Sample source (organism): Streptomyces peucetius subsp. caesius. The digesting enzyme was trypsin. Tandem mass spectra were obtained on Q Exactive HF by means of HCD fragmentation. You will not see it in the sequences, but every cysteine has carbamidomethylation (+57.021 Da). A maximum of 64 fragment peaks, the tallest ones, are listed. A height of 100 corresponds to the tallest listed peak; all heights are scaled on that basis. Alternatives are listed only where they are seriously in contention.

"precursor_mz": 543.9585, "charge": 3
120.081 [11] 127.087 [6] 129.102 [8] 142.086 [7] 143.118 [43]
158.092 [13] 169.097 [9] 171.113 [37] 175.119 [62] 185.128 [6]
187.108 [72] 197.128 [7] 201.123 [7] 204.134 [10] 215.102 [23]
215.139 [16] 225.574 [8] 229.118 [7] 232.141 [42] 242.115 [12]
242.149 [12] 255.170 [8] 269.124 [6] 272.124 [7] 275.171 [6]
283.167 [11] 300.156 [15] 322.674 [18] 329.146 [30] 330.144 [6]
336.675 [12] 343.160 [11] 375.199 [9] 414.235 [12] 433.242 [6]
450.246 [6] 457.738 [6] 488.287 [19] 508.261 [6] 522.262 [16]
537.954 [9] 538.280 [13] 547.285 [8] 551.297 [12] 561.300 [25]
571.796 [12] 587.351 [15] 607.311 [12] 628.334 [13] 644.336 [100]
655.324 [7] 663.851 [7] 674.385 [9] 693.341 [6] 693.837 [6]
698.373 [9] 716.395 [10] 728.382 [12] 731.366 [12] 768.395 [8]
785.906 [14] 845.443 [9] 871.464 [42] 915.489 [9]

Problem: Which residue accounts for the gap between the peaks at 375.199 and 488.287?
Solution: The gap equals 113.088 and corresponds to leucine or isoleucine (L/I), which has a residue mass of 113.084.

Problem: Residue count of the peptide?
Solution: 13 residues.

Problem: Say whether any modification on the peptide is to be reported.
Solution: No modifications to list.

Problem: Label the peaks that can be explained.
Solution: 158.092 (y(1)-NH3); 175.119 (y(1)); 336.675 (b(5)++); 375.199 (y(3)); 457.738 (b(7)++); 488.287 (y(4)); 522.262 (b(8)++); 537.954 (precursor-H2O+++); 538.280 (precursor-NH3+++); 571.796 (b(9)++); 587.351 (y(5)); 628.334 (b(10)++); 655.324 (b(5)-NH3); 663.851 (b(11)++); 698.373 (y(6)-H2O); 716.395 (y(6)); 728.382 (b(12)++); 768.395 (b(6)-NH3); 845.443 (y(7))

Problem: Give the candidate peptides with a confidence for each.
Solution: RTREELEEVLAER
Estimated confidence: 0.99
Likely also present: DVGGLPTVDGR, charge 2, m/z 543.28; its peaks: 215.102 (b(2)); 232.141 (y(2)); 272.124 (b(3)); 329.146 (b(4)); 547.285 (y(5)); 644.336 (y(6)); 871.464 (y(9))